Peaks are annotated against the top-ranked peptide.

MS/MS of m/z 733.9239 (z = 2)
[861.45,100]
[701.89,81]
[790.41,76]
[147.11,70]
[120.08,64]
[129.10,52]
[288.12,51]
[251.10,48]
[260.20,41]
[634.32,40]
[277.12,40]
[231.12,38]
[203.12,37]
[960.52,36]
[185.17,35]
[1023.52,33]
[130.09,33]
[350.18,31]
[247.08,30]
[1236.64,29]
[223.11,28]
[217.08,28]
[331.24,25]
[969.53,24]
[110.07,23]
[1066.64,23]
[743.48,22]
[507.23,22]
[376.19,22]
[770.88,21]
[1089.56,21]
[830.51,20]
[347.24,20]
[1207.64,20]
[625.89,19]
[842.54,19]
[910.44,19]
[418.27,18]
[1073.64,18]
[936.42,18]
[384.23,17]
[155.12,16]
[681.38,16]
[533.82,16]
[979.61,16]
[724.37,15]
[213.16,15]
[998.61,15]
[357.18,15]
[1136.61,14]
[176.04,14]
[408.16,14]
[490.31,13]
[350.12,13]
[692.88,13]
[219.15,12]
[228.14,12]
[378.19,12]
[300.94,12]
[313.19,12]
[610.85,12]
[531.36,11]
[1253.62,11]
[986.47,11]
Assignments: 147.11 = y1, 129.10 = y1-H2O, 288.12 = b3, 260.20 = y2, 1023.52 = b10, 130.09 = y1-NH3, 217.08 = b2, 331.24 = y3, 110.07 = immonium H, 1066.64 = y10, 743.48 = y7, 1207.64 = b12, 625.89 = y12(2+), 842.54 = y8, 910.44 = b9, 533.82 = y10(2+), 979.61 = y9, 724.37 = b7, 1136.61 = b11, 490.31 = y9(2+)
Suggested sequence: SEALSHVADLIALK
How sure: 99%
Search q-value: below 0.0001
Further peaks fit a co-eluting peptide: VMFEVAGVSEATAR (2+, m/z 733.88): 231.12 = b2, 378.19 = b3, 507.23 = b4, 634.32 = y6, 790.41 = y8, 861.45 = y9, 960.52 = y10, 1089.56 = y11, 1236.64 = y12

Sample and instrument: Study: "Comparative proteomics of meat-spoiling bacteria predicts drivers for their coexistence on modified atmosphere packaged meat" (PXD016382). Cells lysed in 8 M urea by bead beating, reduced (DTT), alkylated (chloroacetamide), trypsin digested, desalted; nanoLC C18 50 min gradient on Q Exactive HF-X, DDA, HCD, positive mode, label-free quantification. The sample: material: bacterial cells; medium: meat simulation medium; time: exponential growth phase. Digestion: trypsin. Acquired on Q Exactive HF-X with HCD.